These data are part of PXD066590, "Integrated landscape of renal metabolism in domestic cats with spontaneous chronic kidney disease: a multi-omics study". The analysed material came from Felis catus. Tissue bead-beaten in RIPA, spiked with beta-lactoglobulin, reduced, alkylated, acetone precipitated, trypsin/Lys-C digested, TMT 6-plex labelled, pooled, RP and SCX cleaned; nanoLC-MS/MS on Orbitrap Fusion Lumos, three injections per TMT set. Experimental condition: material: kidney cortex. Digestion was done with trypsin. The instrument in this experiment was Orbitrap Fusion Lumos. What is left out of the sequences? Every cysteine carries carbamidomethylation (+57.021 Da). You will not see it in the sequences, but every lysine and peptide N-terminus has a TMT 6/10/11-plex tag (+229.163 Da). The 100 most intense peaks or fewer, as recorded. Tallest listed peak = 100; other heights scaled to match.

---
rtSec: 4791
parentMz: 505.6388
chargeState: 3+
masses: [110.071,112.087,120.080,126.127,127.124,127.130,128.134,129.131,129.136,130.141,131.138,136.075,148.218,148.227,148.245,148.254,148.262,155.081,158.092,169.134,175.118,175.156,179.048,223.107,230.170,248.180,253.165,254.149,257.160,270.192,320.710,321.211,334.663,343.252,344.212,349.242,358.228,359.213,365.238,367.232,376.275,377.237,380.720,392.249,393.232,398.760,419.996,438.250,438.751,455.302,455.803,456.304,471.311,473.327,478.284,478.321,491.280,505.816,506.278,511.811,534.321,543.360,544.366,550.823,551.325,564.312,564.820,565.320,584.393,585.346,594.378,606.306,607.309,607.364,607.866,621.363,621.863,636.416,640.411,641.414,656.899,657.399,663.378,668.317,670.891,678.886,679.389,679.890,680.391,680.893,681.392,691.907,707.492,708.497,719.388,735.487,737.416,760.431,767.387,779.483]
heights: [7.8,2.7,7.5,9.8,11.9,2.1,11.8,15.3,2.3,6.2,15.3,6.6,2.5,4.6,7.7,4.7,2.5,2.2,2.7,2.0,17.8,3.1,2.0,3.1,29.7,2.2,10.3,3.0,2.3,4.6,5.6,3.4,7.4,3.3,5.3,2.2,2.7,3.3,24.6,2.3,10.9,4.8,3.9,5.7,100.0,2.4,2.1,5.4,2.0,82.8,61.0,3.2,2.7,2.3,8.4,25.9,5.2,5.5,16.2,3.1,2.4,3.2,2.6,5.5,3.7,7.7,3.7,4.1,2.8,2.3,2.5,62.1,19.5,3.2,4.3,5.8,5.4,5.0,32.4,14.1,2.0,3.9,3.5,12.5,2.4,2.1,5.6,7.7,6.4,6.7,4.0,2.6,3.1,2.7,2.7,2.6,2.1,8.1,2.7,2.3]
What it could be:
1. NFDLRPGVIVR 99%
Calculated mass: 1513.8932 Da
Precursor mass error: +0.9 ppm
Share of listed intensity explained: 52%
Peak annotations:
y1: 175.12
y5: 543.36
y6: 640.41
y6^2+: 320.71
y7^2+: 398.76
y8^2+: 455.30
b1: 344.21
b2: 491.28
b3: 606.31
b4: 719.39
b5^2+: 438.25
b9^2+: 621.36
b10^2+: 670.89
y1-NH3: 158.09
y2-NH3: 257.16
y7-NH3: 779.48
int PGV: 254.15
int PGVI: 367.23
imm. R-NH3: 112.09
imm. F: 120.08
whole tag: 230.17
reporter ion: 126.13
reporter ion: 127.12
reporter ion: 127.13
reporter ion: 128.13
reporter ion: 129.13
reporter ion: 129.14
reporter ion: 130.14
reporter ion: 131.14
y6^2+ isotope: 321.21
b5^2+ isotope: 438.75
y8^2+ isotope: 455.80
y8^2+ 2nd isotope: 456.30
b3 isotope: 607.31
b9^2+ isotope: 621.86
y6 isotope: 641.41